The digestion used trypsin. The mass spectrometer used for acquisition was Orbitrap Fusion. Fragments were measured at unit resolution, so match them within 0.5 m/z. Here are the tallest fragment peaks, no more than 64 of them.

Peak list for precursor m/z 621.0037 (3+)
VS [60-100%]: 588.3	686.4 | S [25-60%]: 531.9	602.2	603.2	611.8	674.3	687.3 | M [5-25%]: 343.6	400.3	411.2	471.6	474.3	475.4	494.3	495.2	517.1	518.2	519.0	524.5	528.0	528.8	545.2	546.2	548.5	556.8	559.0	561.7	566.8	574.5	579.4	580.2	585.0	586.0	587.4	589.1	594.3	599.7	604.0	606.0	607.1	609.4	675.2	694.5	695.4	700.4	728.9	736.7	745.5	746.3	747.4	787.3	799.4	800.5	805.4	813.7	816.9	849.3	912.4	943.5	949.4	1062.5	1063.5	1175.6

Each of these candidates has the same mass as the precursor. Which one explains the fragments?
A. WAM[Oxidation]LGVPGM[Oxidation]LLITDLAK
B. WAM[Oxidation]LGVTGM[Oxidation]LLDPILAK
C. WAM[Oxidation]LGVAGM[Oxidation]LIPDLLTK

C (WAM[Oxidation]LGVAGM[Oxidation]LIPDLLTK). b and y ions matched: 6 for A, 4 for B and 16 for C.

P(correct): 0.98
Annotated peaks: 474.3 (y4), 686.4 (y6), 343.6 (y6^2), 799.4 (y7), 400.3 (y7^2), 912.4 (y8), 559.0 (y10^2), 594.3 (y11^2), 728.9 (y14^2), 674.3 (b6), 949.4 (b9), 1062.5 (b10), 531.9 (b10^2), 1175.6 (b11), 588.3 (b11^2), 694.5 (b13^2), 579.4 (b11-H2O^2), 675.2 (b6 iso1), 687.3 (y6 iso1), 1063.5 (b10 iso1)